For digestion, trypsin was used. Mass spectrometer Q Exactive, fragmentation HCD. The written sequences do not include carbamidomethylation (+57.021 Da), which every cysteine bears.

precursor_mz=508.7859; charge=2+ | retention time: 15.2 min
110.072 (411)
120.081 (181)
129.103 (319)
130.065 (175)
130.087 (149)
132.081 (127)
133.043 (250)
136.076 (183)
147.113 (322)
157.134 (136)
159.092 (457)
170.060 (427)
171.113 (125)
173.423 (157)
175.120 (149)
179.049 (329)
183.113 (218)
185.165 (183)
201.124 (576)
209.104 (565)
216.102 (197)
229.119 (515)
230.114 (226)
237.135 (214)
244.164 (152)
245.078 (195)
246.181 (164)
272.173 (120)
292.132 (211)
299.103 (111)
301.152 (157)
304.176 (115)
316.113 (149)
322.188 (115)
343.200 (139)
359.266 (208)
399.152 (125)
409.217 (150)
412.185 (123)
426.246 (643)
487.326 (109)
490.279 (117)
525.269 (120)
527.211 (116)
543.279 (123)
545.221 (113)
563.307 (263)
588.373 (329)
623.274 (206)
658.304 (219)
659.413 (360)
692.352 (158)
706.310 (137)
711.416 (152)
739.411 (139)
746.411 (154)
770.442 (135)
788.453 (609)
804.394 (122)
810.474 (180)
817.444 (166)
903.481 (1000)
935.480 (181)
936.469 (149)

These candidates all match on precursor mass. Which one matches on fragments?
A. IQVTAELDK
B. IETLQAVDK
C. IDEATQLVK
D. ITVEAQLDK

Answer C: IDEATQLVK. Looking at matched b and y ions, we get 2 for A, 2 for B, 11 for C and 2 for D.

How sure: near certain
Peak assignments:
mz,ion
147.113,y(1)
246.181,y(2)
359.266,y(3)
487.326,y(4)
244.164,y(4)^2+
588.373,y(5)
659.413,y(6)
788.453,y(7)
903.481,y(8)
229.119,b(2)
658.304,b(6)
129.103,y(1)-18
130.087,y(1)-17
770.442,y(7)-18
201.124,a(2)
301.152,internal ATQ
316.113,internal DEA
343.200,internal TQL